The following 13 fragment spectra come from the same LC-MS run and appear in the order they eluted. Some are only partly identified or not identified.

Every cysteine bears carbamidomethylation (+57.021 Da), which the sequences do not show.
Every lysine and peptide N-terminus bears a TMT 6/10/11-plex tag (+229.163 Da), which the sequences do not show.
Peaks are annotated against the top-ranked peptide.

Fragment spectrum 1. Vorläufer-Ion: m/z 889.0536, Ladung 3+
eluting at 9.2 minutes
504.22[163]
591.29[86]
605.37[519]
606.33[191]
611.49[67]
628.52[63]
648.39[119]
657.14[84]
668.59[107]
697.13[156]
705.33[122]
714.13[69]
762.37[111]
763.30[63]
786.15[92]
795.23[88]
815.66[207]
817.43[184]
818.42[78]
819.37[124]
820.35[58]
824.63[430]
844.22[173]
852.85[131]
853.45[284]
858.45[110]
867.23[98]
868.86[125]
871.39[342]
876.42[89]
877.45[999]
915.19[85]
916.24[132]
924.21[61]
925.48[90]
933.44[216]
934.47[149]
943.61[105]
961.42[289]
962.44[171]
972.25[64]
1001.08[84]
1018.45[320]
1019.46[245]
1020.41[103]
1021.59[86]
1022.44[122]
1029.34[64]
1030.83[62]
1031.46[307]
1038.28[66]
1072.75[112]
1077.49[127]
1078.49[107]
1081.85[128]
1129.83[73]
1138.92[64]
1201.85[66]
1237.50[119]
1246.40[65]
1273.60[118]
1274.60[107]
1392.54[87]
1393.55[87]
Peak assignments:
504.22,y6+
591.29,y7+
648.39,y8+
705.33,y9+
762.37,y10+
819.37,y11+
876.42,y12+
933.44,y13+
1020.41,y14+
1077.49,y15+
611.49,y17++
668.59,y19++
1392.54,y20+
697.13,y20++
824.63,y23++
852.85,y24++
1030.83,y28++
605.37,b4+
817.43,b6+
961.42,b8+
1018.45,b9+
1273.60,b12+
867.23,b19++
924.21,b21++
943.61,b22-H2O++
606.33,b4+ isotope
763.30,y10+ isotope
818.42,b6+ isotope
820.35,y11+ isotope
934.47,y13+ isotope
962.44,b8+ isotope
1019.46,b9+ isotope
1078.49,y15+ isotope
1274.60,b12+ isotope
1393.55,y20+ isotope
Candidate: SCGAPDGSGPGTGGGGSGSGGGGGGSGGGSAR
Assignment confidence: secure

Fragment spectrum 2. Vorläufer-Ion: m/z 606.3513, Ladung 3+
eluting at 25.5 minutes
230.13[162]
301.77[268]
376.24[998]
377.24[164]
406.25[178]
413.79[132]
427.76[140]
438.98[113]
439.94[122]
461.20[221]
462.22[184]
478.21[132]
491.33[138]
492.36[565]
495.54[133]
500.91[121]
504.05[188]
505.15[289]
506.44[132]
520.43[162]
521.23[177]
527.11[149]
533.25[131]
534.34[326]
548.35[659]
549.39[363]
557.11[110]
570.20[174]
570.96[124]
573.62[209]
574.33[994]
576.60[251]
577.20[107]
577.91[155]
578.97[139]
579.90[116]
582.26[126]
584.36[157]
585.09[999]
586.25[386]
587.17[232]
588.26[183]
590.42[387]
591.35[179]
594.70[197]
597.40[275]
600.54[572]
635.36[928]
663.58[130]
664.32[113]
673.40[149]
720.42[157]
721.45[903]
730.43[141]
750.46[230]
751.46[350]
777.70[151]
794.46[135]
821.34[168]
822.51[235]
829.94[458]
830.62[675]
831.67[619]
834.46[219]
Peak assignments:
376.24,y1+
491.33,y2+
548.35,y3+
720.42,y5+
834.46,y6+
427.76,b4++
492.36,b5++
577.91,b7++
635.36,b8++
721.45,b10++
600.54,prec-H2O+++
377.24,y1+ isotope
Candidate: KGPLENGDGDK
Assignment confidence: secure

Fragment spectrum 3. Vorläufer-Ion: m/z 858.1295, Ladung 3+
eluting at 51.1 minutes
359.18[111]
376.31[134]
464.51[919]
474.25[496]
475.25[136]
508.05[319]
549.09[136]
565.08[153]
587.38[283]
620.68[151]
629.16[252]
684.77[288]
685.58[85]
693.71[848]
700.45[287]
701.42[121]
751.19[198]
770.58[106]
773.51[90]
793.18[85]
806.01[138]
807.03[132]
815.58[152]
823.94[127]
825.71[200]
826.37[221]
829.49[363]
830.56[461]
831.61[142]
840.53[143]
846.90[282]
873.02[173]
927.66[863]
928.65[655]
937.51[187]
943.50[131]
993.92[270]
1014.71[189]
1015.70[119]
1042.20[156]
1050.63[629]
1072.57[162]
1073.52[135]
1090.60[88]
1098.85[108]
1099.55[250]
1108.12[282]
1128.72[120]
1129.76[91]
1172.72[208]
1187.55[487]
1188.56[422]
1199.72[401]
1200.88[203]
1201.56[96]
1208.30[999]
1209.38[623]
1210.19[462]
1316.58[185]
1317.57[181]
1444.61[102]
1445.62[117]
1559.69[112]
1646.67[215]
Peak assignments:
376.31,y1+
830.56,y3+
927.66,y4+
464.51,y4++
1014.71,y5+
508.05,y5++
1128.72,y6+
565.08,y6++
629.16,y7++
693.71,y8++
751.19,y9++
815.58,y10++
993.92,y13++
359.18,b1+
474.25,b2+
587.38,b3+
700.45,b4+
829.49,b5+
943.50,b6+
1072.57,b7+
1187.55,b8+
1316.58,b9+
1444.61,b10+
475.25,b2+ isotope
701.42,b4+ isotope
831.61,y3+ isotope
928.65,y4+ isotope
1015.70,y5+ isotope
1073.52,b7+ isotope
1129.76,y6+ isotope
1188.56,b8+ isotope
1317.57,b9+ isotope
Candidate: EDILENEDEQNSPPKK
Assignment confidence: secure

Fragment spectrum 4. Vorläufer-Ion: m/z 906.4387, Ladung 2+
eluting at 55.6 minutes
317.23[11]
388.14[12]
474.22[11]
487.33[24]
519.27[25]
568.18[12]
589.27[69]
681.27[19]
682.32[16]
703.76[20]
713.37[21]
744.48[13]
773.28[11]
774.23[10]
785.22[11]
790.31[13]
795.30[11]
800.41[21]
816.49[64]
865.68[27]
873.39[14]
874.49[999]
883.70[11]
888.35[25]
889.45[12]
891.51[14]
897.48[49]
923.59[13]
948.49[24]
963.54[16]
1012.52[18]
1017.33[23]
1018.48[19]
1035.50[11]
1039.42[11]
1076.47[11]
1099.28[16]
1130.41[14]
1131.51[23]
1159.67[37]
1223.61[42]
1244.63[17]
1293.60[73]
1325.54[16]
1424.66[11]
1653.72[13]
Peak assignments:
487.33,y4+
713.37,y6+
800.41,y7+
1223.61,y10+
589.27,b3+
1325.54,b9+
897.48,prec-H2O++
Candidate: DEDM(+15.99)LYSPELAQR
Assignment confidence: probable

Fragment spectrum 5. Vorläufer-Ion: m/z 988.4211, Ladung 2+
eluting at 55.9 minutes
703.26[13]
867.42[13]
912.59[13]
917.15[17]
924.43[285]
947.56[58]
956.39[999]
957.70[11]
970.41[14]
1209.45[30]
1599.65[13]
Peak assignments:
924.43,y9+
Candidate: M(+15.99)GGMEGPFGGGM(+15.99)ENMGR
Assignment confidence: outside chance
Alternative assignments: M(+15.99)GGMEGPFGGGMENM(+15.99)GR (outside chance); M(+15.99)GGM(+15.99)EGPFGGGMENMGR (outside chance)

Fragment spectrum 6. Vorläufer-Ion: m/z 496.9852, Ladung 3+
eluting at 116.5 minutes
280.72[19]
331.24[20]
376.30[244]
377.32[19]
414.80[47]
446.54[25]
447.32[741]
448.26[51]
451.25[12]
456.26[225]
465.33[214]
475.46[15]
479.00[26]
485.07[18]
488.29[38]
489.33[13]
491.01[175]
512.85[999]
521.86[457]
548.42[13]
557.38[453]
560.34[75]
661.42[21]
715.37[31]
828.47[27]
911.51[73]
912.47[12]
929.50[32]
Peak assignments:
376.30,y1+
447.32,y2+
560.34,y3+
661.42,y4+
488.29,y7++
715.37,b5+
828.47,b6+
414.80,b6++
929.50,b7+
465.33,b7++
521.86,b8++
557.38,b9++
479.00,y7-H2O++
911.51,b7-H2O+
456.26,b7-H2O++
512.85,b8-H2O++
491.01,prec-H2O+++
377.32,y1+ isotope
448.26,y2+ isotope
912.47,b7-H2O+ isotope
Candidate: LATAELTIAK
Assignment confidence: secure

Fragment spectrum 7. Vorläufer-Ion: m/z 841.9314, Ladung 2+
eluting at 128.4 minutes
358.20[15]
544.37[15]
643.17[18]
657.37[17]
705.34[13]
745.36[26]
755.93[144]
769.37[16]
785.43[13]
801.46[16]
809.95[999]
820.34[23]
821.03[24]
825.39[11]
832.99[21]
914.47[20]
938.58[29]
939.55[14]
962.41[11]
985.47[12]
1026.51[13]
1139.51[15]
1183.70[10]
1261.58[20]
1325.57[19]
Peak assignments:
358.20,b1+
657.37,b3+
785.43,b4+
914.47,b5+
985.47,b6+
832.99,prec-H2O++
Candidate: QWLQEAM(+15.99)SAAFR
Assignment confidence: probable

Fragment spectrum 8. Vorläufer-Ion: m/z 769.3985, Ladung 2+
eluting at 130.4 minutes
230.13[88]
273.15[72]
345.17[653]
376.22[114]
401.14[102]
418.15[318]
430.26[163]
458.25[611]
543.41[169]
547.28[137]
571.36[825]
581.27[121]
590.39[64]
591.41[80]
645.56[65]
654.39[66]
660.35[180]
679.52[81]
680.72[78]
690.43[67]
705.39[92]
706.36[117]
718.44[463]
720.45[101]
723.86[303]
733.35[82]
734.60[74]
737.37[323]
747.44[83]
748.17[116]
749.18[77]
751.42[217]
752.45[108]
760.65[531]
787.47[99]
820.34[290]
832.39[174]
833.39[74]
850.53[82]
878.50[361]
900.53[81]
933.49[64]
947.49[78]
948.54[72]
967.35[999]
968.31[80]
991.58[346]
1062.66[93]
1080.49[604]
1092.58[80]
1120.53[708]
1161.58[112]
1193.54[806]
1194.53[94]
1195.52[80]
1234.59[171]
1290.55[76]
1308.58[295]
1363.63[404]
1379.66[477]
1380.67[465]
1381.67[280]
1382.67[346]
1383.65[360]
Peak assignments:
418.15,y3+
547.28,y4+
660.35,y5+
820.34,y6+
967.35,y7+
1080.49,y8+
1193.54,y9+
345.17,b1+
458.25,b2+
571.36,b3+
718.44,b4+
878.50,b5+
991.58,b6+
1120.53,b7+
1234.59,b8+
1363.63,b9+
401.14,y3-NH3+
430.26,a2+
543.41,a3+
690.43,a4+
1092.58,a7+
760.65,prec-H2O++
968.31,y7+ isotope
1194.53,y9+ isotope
Candidate: DLIFCLENER
Assignment confidence: secure

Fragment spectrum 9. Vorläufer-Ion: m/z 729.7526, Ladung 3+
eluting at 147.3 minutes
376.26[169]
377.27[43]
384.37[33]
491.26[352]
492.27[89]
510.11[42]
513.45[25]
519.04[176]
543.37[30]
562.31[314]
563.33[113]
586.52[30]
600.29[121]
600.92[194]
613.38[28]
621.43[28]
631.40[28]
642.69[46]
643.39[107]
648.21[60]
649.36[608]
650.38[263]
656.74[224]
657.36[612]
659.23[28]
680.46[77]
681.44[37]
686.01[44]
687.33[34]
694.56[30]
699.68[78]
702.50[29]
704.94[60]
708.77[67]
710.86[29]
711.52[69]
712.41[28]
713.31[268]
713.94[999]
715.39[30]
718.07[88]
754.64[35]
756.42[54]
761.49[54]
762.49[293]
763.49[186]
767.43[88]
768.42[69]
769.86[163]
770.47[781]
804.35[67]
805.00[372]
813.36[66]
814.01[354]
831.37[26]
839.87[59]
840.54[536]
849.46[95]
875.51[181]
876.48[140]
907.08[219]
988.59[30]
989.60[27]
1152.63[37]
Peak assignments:
376.26,y1+
491.26,y2+
562.31,y3+
649.36,y4+
762.49,y5+
875.51,y6+
988.59,y7+
710.86,y11++
754.64,y12++
543.37,b3+
680.46,b4+
767.43,b5+
519.04,b8++
600.29,b9++
657.36,b10++
713.31,b11++
769.86,b12++
849.46,b14++
631.40,y4-H2O+
377.27,y1+ isotope
492.27,y2+ isotope
563.33,y3+ isotope
650.38,y4+ isotope
681.44,b4+ isotope
763.49,y5+ isotope
Candidate: SLLHSPGDYILLSADK
Assignment confidence: secure

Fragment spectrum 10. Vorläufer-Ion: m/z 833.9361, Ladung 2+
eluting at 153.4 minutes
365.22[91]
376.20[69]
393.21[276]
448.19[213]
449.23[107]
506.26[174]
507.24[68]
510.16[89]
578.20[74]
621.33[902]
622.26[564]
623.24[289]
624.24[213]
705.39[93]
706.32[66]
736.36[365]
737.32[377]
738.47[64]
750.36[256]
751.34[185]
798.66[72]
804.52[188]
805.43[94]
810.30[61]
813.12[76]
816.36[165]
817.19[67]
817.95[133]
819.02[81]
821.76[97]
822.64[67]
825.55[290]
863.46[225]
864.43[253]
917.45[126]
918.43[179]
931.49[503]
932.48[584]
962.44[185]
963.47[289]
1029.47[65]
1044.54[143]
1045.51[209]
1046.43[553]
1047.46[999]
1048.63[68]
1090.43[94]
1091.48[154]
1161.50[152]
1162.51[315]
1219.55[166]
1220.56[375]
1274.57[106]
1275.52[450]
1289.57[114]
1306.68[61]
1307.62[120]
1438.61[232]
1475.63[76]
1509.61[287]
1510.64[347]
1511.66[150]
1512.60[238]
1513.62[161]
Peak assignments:
448.19,y3+
705.39,y5+
804.52,y6+
917.45,y7+
1046.43,y8+
1161.50,y9+
1274.57,y10+
393.21,b1+
506.26,b2+
621.33,b3+
750.36,b4+
863.46,b5+
962.44,b6+
1090.43,b7+
1219.55,b8+
1306.68,b9+
1029.47,y8-NH3+
1289.57,b9-NH3+
1475.63,b10-NH3+
365.22,a1+
507.24,b2+ isotope
805.43,y6+ isotope
Candidate: YLDEIVQESWR
Assignment confidence: secure

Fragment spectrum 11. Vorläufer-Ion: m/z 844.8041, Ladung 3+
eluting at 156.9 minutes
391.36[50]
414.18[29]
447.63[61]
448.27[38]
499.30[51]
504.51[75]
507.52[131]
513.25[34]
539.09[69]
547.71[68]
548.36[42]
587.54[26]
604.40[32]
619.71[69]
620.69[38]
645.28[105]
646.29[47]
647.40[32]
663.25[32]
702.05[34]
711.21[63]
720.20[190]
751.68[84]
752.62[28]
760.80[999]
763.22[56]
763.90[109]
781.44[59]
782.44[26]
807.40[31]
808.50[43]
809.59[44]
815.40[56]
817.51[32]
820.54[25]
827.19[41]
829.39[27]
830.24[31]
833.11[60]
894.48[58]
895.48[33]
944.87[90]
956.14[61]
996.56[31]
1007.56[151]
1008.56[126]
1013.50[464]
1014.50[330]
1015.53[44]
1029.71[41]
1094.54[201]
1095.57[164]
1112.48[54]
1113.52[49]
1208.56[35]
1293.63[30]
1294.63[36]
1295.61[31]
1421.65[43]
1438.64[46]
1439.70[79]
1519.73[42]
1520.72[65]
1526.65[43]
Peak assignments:
645.28,y6+
815.40,y8+
1013.50,y10+
507.52,y10++
1112.48,y11+
1438.64,y14+
720.20,y14++
499.30,b3+
781.44,b6+
894.48,b7+
1007.56,b8+
1519.73,b13+
760.80,b13++
944.87,b17++
1029.71,b19++
751.68,b13-H2O++
1094.54,b9+ or y11-H2O+
646.29,y6+ isotope
782.44,b6+ isotope
895.48,b7+ isotope
1014.50,y10+ isotope
Candidate: TPAPQGLLSPTQVPTGLGLDGQR
Assignment confidence: probable

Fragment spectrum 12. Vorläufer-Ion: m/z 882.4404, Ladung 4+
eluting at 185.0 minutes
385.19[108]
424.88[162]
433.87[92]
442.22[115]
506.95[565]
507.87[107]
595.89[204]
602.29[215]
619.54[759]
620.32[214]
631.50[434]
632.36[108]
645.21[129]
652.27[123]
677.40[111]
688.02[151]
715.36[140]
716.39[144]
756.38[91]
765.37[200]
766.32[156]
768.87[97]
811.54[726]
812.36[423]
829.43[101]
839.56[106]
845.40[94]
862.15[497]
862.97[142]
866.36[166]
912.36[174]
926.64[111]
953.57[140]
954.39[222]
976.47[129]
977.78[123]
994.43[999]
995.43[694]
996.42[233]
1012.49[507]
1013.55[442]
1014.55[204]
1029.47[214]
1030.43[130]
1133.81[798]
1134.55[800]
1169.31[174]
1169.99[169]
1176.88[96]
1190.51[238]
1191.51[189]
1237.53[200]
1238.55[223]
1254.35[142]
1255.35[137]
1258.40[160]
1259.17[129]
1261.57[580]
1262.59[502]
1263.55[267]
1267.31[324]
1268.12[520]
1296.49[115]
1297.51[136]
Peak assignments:
385.19,y3+
442.22,y4+
602.29,y5+
715.36,y6+
1012.49,y9+
506.95,y9++
1237.53,y11+
619.54,y11++
811.54,y15++
862.15,y16++
926.64,y17++
1133.81,y21++
1169.31,y22++
1267.31,y24++
652.27,b3+
765.37,b4+
866.36,b5+
994.43,b6+
1190.51,b8+
1261.57,b9+
953.57,b15++
976.47,b6-H2O+
995.43,b6+ isotope
1191.51,b8+ isotope
1262.59,b9+ isotope
Candidate: DCFLTQPVAPESTETPTADPQPSLLCGPLR
Assignment confidence: secure

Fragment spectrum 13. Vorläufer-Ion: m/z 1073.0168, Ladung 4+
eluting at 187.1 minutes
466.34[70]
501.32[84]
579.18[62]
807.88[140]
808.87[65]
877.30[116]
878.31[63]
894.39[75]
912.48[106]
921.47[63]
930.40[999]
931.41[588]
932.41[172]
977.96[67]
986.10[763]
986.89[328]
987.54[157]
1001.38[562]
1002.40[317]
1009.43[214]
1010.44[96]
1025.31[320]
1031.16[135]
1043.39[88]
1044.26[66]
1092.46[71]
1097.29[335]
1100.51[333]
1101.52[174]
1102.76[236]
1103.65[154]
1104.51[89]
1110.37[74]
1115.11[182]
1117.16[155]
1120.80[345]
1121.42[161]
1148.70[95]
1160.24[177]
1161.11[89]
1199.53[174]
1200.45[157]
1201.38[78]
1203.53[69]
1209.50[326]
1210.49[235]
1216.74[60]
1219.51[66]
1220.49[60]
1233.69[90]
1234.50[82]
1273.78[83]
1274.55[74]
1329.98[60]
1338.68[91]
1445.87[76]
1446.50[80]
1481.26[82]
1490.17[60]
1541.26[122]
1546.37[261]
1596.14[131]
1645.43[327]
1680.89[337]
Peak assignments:
930.40,y8+
1001.38,y9+
501.32,y9++
1100.51,y10+
1199.53,y11+
1102.76,y21++
1160.24,y22++
1216.74,y23++
1273.78,y24++
1338.68,y25++
579.18,b3+
1009.43,b7+
1110.37,b8+
1209.50,b9+
807.88,b12++
986.10,b15++
1043.39,b16++
1148.70,b18++
1233.69,b20++
1445.87,b24++
1092.46,b8-H2O+
912.48,y17++ or y8-H2O+
931.41,y8+ isotope
1002.40,y9+ isotope
1010.44,b7+ isotope
1101.52,y10+ isotope
1200.45,y11+ isotope
1210.49,b9+ isotope
Candidate: DAYGNCVTVCNMENLDPLGIHTGESIVVAPSQTLNDR
Assignment confidence: probable

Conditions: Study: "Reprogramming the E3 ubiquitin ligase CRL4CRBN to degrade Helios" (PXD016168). The analysed material came from Homo sapiens. Conditions of this sample: run type: fraction series; strain: Jurkat; material: cells; health: T-cell acute lymphoblastic leukemia cell line; time: 4 hours; tmt channels: vehicle (DMSO) x3, ALV1 1 µM, ALV2 1 µM; fraction: 4. The enzyme used for digestion was trypsin. Acquisition details: instrument Orbitrap Fusion Lumos, fragmentation CID. Fragment m/z values are accurate only to about 0.5.